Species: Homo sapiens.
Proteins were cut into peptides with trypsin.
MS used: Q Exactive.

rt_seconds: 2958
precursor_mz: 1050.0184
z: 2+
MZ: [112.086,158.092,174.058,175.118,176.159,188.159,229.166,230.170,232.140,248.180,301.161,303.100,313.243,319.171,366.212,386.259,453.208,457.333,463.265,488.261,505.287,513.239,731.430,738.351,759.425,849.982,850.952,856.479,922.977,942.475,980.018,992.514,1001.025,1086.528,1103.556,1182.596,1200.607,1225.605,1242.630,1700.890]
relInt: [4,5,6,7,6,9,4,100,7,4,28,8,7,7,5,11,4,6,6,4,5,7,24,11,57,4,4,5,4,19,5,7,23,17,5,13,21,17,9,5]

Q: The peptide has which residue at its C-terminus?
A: Arginine, R.

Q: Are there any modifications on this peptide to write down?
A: Reportable modification: yes; acetylation on the N-terminus, a TMT 6/10/11-plex tag on K4 and phosphorylation on S14.

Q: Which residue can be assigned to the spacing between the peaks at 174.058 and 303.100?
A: The two peaks differ by 129.042; this matches glutamate (E), residue mass 129.043.

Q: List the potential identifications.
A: (+42.01)-MEVK(+229.16)PPPGRPQPDS(+79.97)GR - very strong, 99%

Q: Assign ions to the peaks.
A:
175.118  y1+
232.140  y2+
174.058  b1+
303.100  b2+
759.425  b4+
856.479  b5+
1700.890  b13+
850.952  b13++
158.092  y1-NH3+
301.161  y3-H3PO4+
513.239  y5-H3PO4+
738.351  y7-H3PO4+
1242.630  y12-H3PO4+
849.982  y14-H3PO4++
731.430  a4+
1001.025  p-H3PO4++
505.287  internal PPPGR
112.086  R-NH3 immonium
230.170  tag ion

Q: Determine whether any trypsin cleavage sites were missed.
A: Missed sites: 0.

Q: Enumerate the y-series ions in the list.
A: y1 and y2.